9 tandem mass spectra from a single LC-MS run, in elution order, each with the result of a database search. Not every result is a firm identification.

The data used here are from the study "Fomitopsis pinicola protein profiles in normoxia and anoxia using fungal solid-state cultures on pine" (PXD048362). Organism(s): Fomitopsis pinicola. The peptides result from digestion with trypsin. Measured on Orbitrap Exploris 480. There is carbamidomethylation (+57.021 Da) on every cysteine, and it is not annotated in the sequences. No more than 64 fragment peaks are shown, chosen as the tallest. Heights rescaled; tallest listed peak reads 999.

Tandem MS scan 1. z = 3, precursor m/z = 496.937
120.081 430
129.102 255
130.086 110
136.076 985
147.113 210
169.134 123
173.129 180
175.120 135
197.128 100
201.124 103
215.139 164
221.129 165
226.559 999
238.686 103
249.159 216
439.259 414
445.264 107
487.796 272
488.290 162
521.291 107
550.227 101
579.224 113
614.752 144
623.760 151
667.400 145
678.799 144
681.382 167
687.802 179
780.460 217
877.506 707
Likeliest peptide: VTFTYPVINHAAR (prob. 0.90)
Formula: C69H105N19O18; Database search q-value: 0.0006
Labelled peaks:
  175.120 y1 +R
  681.382 y6
  780.460 y7 +V
  877.506 y8 +P
  439.259 y8^2
  201.124 b2 +VT
  173.129 a2
  169.134 PV-CO internal
  197.128 PV internal
  120.081 F immonium
  136.076 Y immonium

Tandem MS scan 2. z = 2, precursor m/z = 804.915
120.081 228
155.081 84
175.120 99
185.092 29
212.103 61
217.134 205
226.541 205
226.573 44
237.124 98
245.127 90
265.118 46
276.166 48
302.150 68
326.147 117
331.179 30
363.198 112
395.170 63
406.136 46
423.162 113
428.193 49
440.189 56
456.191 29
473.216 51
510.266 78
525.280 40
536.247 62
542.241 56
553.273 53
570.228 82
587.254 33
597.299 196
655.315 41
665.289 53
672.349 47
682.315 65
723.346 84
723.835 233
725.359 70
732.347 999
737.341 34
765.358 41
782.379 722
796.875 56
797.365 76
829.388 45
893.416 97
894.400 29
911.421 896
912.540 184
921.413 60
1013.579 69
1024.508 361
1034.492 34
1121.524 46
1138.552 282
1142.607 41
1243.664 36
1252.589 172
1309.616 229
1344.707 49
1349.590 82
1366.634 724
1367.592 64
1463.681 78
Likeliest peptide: TYTTETPLNSAAIAR (prob. 0.90)
Formula: C69H113N19O25; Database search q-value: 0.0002
Labelled peaks:
  175.120 y1 +R
  912.540 y9
  1013.579 y10 +T
  1142.607 y11 +E
  1243.664 y12 +T
  1344.707 y13 +T
  265.118 b2 +TY
  237.124 a2

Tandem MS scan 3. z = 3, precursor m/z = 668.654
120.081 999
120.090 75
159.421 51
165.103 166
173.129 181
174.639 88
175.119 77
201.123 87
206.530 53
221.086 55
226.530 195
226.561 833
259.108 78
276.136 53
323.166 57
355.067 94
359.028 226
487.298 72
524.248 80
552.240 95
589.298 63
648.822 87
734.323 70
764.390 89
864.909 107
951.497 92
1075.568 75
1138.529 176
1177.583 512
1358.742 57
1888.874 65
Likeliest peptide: FQDDAIHPEFSTEALQR (prob. 0.90)
Formula: C88H130N24O30; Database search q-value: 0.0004
Labelled peaks:
  175.119 y1 +R
  487.298 y4 +ALQ
  951.497 y8
  1177.583 y10 +PE
  589.298 y10^2
  864.909 y15^2
  276.136 b2 +FQ
  648.822 y11-H2O^2
  259.108 b2-NH3
  120.081 F immonium

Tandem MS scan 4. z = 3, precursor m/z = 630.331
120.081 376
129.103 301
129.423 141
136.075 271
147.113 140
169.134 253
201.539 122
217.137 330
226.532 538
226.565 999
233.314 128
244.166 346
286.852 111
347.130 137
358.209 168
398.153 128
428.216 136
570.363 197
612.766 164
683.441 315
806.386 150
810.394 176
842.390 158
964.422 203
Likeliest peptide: IMEKGEM(ox)ELEIIVNPK (prob. 0.55); else IM(ox)EKGEMELEIIVNPK (prob. 0.35)
Labelled peaks for the first candidate:
  147.113 y1 +K
  244.166 y2 +P
  358.209 y3 +N
  570.363 y5 +IV
  683.441 y6 +I
  964.422 b8
  129.103 y1-H2O
  217.137 a2

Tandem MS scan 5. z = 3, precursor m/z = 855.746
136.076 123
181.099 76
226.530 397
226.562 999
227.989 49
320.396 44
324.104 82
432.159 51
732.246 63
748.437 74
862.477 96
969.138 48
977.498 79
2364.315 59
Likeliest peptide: YCLAQGDHGVICTLDNPVYLTR (prob. 0.60); else none of these (prob. 0.40)
Labelled peaks:
  748.437 y6
  862.477 y7 +N
  977.498 y8 +D
  324.104 b2 +YC
  136.076 Y immonium

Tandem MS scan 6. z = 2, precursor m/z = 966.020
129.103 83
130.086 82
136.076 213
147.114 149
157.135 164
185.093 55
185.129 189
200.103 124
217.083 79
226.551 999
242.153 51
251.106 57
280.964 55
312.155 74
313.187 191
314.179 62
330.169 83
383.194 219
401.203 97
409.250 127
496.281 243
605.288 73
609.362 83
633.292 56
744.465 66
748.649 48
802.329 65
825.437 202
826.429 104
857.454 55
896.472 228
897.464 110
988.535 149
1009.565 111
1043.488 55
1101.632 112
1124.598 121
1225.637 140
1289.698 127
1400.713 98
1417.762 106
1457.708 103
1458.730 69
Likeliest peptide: AIESIQSTIEDAGGSLVIK (prob. 0.90)
Formula: C83H143N21O31; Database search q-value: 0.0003
Labelled peaks:
  147.114 y1 +K
  744.465 y8
  988.535 y10 +ED
  1289.698 y13 +STI
  1417.762 y14 +Q
  185.129 b2 +AI
  401.203 b4 +ES
  129.103 y1-H2O
  130.086 y1-NH3
  383.194 b4-H2O
  496.281 b5-H2O
  157.135 a2
  312.155 IES-H2O internal
  330.169 IES internal

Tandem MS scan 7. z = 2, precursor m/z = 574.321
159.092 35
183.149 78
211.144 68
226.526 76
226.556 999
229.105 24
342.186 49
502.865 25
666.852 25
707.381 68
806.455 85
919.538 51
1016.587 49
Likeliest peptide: MPLVGFGLWK (prob. 0.90)
Formula: C57H86N12O11S; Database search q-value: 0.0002
Labelled peaks:
  707.381 y6
  806.455 y7 +V
  919.538 y8 +L
  1016.587 y9 +P
  229.105 b2 +MP
  342.186 b3 +L
  159.092 W immonium

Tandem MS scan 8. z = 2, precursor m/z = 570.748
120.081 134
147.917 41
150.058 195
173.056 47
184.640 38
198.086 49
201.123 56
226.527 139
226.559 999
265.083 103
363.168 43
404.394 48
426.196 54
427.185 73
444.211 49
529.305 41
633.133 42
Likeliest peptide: QSIDIFGDDM (prob. 0.90)
Formula: C48H73N11O19S; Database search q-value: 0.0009
Labelled peaks:
  150.058 y1 +M
  265.083 y2 +D
  444.211 b4
  198.086 b2-H2O
  426.196 b4-H2O
  427.185 b4-NH3
  120.081 F immonium

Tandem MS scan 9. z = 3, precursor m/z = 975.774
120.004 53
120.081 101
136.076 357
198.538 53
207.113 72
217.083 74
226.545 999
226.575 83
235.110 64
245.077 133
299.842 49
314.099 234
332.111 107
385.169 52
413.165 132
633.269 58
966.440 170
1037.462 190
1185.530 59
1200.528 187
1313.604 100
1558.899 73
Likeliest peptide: DESVFLDDDQTAYLLYASDNNQNFK (prob. 0.90)
Formula: C128H185N31O48; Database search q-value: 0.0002
Labelled peaks:
  966.440 y8
  1037.462 y9 +A
  1200.528 y10 +Y
  1313.604 y11 +L
  245.077 b2 +DE
  332.111 b3 +S
  314.099 b3-H2O
  413.165 b4-H2O
  217.083 a2
  207.113 AY-CO internal
  235.110 AY internal
  120.081 F immonium
  136.076 Y immonium